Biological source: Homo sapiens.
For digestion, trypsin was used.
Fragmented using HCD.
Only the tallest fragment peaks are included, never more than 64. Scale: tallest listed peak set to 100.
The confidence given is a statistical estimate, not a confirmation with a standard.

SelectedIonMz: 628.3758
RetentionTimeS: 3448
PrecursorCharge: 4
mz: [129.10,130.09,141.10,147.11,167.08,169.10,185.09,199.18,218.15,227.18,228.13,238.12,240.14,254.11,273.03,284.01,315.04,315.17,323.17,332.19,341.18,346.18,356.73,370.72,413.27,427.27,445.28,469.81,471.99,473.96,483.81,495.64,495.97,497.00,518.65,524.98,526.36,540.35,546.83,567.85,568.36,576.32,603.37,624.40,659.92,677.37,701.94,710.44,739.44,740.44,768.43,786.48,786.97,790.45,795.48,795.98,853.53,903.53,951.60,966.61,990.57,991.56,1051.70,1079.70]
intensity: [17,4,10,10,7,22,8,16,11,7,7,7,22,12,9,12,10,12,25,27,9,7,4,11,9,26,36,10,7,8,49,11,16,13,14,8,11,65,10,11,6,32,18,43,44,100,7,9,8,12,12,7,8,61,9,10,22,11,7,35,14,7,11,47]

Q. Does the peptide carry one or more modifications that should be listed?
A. Negative.

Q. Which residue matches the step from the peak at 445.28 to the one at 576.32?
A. gap=131.04; residue=methionine (M); residue mass=131.04

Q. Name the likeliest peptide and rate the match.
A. KGSRTPIIIIPAATTSLITMLNAK
Confidence: confident, 99%

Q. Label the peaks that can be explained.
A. y1-H2O at 129.10 | y1-NH3 at 130.09 | y1 at 147.11 | b2-NH3 at 169.10 | int. II-CO at 199.18 | y2 at 218.15 | int. II at 227.18 | int. LN at 228.13 | int. PAA at 240.14 | y3-NH3 at 315.17 | y3 at 332.19 | int. PAAT at 341.18 | int. ITM at 346.18 | b7++ at 370.72 | b8++ at 427.27 | y4 at 445.28 | b14+++ at 473.96 | b9++ at 483.81 | b10++ at 540.35 | y5 at 576.32 | b12++ at 624.40 | b13++ at 659.92 | y6 at 677.37 | b14++ at 710.44 | b7 at 740.44 | y7 at 790.45 | b16-H2O++ at 795.48 | b16-H2O++ 13C at 795.98 | b8 at 853.53 | y8 at 903.53 | b9 at 966.61 | y9 at 990.57 | a10 at 1051.70 | b10 at 1079.70